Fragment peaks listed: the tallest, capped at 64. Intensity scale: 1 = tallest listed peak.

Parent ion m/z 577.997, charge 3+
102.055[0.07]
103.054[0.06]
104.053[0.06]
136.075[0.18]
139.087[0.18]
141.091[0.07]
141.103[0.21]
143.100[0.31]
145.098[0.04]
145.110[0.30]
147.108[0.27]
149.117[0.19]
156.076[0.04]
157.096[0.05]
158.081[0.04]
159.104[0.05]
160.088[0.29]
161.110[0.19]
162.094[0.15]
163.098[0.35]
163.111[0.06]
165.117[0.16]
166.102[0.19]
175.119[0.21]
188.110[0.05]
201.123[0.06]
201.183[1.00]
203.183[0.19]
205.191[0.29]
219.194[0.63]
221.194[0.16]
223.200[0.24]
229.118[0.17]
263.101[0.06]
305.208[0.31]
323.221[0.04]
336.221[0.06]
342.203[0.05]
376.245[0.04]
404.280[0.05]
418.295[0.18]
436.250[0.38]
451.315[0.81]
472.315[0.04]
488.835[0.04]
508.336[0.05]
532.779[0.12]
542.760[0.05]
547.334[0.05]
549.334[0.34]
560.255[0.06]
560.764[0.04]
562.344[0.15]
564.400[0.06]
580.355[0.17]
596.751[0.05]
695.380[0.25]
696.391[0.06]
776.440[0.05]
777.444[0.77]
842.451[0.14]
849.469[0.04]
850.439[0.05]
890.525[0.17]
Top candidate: (itraq8)-MLLDIFDEK(itraq8) (99%)
Elemental formula: C65[13C]14H130N16[15N]2O22S
Theoretical neutral mass: 1730.9738 Da
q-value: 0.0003
Measured neutral mass: 1730.969 Da
Fragment ions: 451.315 [y1], 580.355 [y2], 695.380 [y3], 842.451 [y4], 436.250 [b1], 549.334 [b2], 777.444 [b4], 890.525 [b5], 562.344 [y2-H2O], 102.055 [imm E], 104.053 [imm M], 305.208 [cleaved tag]

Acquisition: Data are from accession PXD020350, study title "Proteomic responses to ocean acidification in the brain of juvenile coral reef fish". The sample originates from Acanthochromis polyacanthus. Sample details: material: whole brain; time: juvenile, 5 weeks old; extract: protein, tryptic peptides, SCX fractionated; mixed channels: control and elevated CO2 (short-term, long-term, inter-generational) for sensitive and tolerant parental phenotypes. Proteolysis was carried out with trypsin. The instrument was Q Exactive HF.